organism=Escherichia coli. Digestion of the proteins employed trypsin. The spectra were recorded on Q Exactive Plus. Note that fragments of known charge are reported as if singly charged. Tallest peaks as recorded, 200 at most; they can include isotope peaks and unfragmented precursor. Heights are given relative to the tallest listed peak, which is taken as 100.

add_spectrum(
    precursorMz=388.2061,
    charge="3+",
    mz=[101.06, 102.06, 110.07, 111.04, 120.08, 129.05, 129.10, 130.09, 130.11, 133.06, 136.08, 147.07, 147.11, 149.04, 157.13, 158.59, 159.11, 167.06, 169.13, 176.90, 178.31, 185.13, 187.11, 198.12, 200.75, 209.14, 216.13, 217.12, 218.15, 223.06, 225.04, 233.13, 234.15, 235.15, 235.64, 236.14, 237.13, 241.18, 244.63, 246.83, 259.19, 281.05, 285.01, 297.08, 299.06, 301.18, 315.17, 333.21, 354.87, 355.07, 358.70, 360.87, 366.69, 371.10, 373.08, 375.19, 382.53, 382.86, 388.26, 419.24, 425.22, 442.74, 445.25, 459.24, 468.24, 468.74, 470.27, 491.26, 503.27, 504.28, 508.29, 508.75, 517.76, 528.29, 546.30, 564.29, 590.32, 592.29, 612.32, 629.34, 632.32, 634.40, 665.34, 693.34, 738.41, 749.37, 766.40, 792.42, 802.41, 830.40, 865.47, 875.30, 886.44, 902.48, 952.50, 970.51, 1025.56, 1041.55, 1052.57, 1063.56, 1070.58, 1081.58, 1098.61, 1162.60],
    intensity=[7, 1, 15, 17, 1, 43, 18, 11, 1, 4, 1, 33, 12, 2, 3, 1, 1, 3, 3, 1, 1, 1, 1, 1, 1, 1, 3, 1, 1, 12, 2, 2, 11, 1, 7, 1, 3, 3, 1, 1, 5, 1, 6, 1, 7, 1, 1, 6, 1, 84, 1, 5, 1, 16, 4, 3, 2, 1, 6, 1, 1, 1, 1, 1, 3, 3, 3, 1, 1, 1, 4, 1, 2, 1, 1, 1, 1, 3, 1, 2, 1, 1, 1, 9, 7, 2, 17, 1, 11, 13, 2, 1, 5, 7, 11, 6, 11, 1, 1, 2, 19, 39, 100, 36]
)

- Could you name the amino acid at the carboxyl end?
  Lysine (K)

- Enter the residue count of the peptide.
  A total of 9 residues.

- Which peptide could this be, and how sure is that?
  M[Oxidation]IRFEHVSK - 99%

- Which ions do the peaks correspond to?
    147.11 y1+
  234.15 y2+
  333.21 y3+
  470.27 y4+
  235.64 y4++
  902.48 y7+
  508.29 y8++
  564.29 b4+
  693.34 b5+
  830.40 b6+
  508.75 b8++
  129.10 y1-H2O+
  130.09 y1-NH3+
  216.13 y2-H2O+
  217.12 y2-NH3+
  442.74 y7-H2O++
  629.34 b5-CH4SO+
  766.40 b6-CH4SO+
  865.47 b7-CH4SO+
  952.50 b8-CH4SO+
  233.13 a2+
  665.34 a5+
  802.41 a6+
  382.53 parent-NH3+++
  1162.60 parent+
  102.06 imm. E
  110.07 imm. H
  120.08 imm. F
  130.11 y1-H2O+ isotope
  235.15 y2+ isotope
  236.14 y4++ isotope

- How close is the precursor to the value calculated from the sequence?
  The m/z should be 388.2061 in theory, so the error is 0.0 ppm.